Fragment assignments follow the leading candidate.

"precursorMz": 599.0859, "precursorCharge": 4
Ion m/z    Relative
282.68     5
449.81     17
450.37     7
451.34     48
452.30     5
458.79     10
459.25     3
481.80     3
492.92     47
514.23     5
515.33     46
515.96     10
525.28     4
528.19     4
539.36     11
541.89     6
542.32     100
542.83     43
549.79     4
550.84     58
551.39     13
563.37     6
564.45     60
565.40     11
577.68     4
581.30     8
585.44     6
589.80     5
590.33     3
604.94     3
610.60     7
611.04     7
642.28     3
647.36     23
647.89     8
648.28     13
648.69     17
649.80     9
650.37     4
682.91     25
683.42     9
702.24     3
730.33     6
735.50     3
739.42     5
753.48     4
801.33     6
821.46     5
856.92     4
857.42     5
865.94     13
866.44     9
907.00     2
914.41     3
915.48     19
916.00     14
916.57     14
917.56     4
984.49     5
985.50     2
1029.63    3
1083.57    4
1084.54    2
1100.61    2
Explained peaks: y1 451.34 | y1 M+1 452.30 | b5 2+ 458.79 | b6 2+ 515.33 | b2 539.36 | b7 2+ 550.84 | y2 564.45 | y2 M+1 565.40 | y9 2+ 647.36 | y10 2+ 682.91 | b4-H2O 735.50 | y11 2+ 739.42 | b4 753.48 | b13 2+ 865.94 | b14 2+ 915.48 | b6 1029.63 | b7 1100.61
Best hit: (tmtpro)-SFLTYIASEDGQNVLK(tmtpro) (0.99)
Modified residues: a TMTpro tag on the N-terminus and a TMTpro tag on K16
Molecular formula: C96[13C]14H175N21[15N]4O33
Monoisotopic mass: 2392.3135 Da
Explained intensity: 42%
Cleavages seen: 8 of 15
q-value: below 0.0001
Observed mass: 2392.314 Da

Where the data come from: Source species: Streptomyces formicae. Peptides were produced with trypsin as the protease. Run on Orbitrap Eclipse, fragmented with CID. Fragment masses are of low resolution, good to about 0.5 m/z.